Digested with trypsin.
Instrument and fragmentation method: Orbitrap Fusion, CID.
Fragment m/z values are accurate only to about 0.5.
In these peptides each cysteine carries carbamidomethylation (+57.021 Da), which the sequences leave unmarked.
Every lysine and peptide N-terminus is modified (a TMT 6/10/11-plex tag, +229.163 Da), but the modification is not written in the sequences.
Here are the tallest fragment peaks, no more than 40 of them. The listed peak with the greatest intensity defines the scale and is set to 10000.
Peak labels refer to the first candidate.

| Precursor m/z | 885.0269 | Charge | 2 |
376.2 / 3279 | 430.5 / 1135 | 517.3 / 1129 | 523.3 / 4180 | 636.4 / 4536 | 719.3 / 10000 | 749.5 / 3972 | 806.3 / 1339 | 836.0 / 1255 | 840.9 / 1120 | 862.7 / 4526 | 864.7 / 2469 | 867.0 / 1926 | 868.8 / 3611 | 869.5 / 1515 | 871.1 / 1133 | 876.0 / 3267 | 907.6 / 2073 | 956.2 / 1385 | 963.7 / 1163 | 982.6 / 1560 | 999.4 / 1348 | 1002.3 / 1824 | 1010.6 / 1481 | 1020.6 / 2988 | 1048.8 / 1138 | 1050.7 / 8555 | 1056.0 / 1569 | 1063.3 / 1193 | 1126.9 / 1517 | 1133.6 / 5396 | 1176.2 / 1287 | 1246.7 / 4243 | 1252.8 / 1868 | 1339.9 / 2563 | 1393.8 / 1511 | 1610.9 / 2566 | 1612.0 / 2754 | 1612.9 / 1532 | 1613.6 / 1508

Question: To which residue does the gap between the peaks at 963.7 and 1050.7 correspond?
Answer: The residue mass of serine (S) is 87.0, which matches the gap of 87.0.

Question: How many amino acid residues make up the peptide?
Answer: Number of residues: 12.

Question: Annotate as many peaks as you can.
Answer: 376.2 y(1) +K, 523.3 y(2) +F, 636.4 y(3) +L, 749.5 y(4) +L, 862.7 y(5) +L, 963.7 y(6) +T, 1050.7 y(7) +S, 1252.8 y(9) +SD, 1339.9 y(10) +S, 430.5 b(2) +SL, 517.3 b(3) +S, 719.3 b(5) +SD, 806.3 b(6) +S, 907.6 b(7) +T, 1020.6 b(8) +L, 1133.6 b(9) +L, 1246.7 b(10) +L, 1393.8 b(11) +F, 876.0 prec-H2O^2

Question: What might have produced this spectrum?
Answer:
1. SLSSDSTLLLFK	99%

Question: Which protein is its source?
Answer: Claspin (CLSPN, Q9HAW4), residues 718 to 729.

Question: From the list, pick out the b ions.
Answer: b2, b3, b5, b6, b7, b8, b9, b10 and b11.

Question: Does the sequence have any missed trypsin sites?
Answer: None.